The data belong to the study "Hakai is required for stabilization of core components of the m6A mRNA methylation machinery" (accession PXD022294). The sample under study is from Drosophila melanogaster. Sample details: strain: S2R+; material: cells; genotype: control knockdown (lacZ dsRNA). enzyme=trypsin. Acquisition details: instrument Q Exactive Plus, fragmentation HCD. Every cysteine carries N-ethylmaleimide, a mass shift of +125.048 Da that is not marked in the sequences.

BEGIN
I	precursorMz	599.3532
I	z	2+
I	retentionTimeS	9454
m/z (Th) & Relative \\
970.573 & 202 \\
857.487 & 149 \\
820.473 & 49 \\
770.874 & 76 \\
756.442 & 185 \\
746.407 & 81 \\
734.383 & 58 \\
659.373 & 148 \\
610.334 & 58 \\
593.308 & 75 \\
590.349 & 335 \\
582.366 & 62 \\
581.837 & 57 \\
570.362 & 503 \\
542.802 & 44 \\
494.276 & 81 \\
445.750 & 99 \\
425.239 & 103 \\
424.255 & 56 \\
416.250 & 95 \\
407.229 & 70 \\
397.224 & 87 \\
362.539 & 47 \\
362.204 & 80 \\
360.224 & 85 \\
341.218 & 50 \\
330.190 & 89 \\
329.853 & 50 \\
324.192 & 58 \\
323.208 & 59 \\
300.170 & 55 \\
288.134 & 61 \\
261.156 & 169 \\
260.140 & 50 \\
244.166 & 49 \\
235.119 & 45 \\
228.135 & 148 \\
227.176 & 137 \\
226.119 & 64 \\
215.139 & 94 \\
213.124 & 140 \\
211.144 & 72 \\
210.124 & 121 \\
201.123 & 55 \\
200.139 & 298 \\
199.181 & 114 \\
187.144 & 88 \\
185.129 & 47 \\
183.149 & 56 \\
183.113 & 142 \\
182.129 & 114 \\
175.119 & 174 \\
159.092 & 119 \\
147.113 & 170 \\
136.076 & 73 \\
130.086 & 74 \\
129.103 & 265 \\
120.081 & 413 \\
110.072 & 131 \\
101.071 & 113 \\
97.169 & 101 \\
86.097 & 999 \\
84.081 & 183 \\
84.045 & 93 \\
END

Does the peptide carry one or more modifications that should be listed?
No, nothing to report.

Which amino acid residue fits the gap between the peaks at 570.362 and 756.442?
The gap is 186.080, which matches tryptophan (W), residue mass 186.079.

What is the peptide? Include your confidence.
QVLTWPLVNK (near certain)

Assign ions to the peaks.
{"immonium Q-NH3": 84.045, "immonium K-NH3": 84.081, "immonium L/I": 86.097, "a1+": 101.071, "y1-H2O+": 129.103, "y1-NH3+": 130.086, "y1+": 147.113, "immonium W": 159.092, "int. PL-CO": 183.149, "int. LT-CO": 187.144, "a2+": 200.139, "b2-H2O+": 210.124, "int. PL": 211.144, "int. LT": 215.139, "b2+": 228.135, "int. TW-CO": 260.140, "y2+": 261.156, "int. TW": 288.134, "b3-H2O+": 323.208, "b3-NH3+": 324.192, "b3+": 341.218, "y3+": 360.224, "int. WPL": 397.224, "b4-H2O+": 424.255, "b4-NH3+": 425.239, "y5+": 570.362, "precursor-H2O++": 590.349, "b5-H2O+": 610.334, "y6+": 756.442, "b7-H2O+": 820.473, "y7+": 857.487, "y8+": 970.573}

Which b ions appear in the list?
b2 and b3.